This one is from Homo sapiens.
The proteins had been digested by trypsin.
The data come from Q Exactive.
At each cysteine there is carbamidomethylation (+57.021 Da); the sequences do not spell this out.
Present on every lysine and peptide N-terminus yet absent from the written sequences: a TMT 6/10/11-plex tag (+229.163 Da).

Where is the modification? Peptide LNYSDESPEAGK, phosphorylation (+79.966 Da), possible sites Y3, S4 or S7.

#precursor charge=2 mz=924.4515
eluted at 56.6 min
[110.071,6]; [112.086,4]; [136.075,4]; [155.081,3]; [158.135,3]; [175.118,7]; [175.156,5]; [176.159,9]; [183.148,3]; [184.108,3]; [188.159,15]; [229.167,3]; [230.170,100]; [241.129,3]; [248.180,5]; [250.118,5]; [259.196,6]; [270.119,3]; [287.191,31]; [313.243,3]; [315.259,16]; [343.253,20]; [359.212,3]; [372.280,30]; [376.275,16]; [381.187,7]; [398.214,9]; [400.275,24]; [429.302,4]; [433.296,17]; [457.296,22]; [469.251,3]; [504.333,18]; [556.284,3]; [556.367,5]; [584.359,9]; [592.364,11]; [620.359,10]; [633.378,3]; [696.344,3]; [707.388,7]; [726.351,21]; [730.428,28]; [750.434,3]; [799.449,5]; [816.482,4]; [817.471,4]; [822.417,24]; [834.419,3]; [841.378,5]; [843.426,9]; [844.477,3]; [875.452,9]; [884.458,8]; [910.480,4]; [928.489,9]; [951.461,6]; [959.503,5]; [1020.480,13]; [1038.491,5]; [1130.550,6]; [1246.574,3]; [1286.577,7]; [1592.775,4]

S7 is the modified position, so the peptide reads LNYSDES(ph)PEAGK. Looking at b4 at 707.388, b5 at 822.417 and b6 at 951.461, the match is with S7, not with S4. The ion evidence from b3 at 620.359, b4 at 707.388 and b5 at 822.417 matches a modified S7 and not a modification on Y3.

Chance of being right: 90%
Explained peaks:
| m/z | ion |
|---|---|
| 136.08 | imm(Y) |
| 230.17 | whole tag |
| 315.26 | a1 |
| 343.25 | b1 |
| 376.28 | y1 |
| 429.30 | a2 |
| 433.30 | y2 |
| 457.30 | b2 |
| 504.33 | y3 |
| 592.36 | a3 |
| 620.36 | b3 |
| 633.38 | y4 |
| 707.39 | b4 |
| 730.43 | y5 |
| 799.45 | y6-98 |
| 822.42 | b5 |
| 875.45 | precursor-98^2 |
| 928.49 | y7-98 |
| 951.46 | b6 |
| 1020.48 | b7-98 |
| 1130.55 | y9-98 |
| 1246.57 | b9-98 |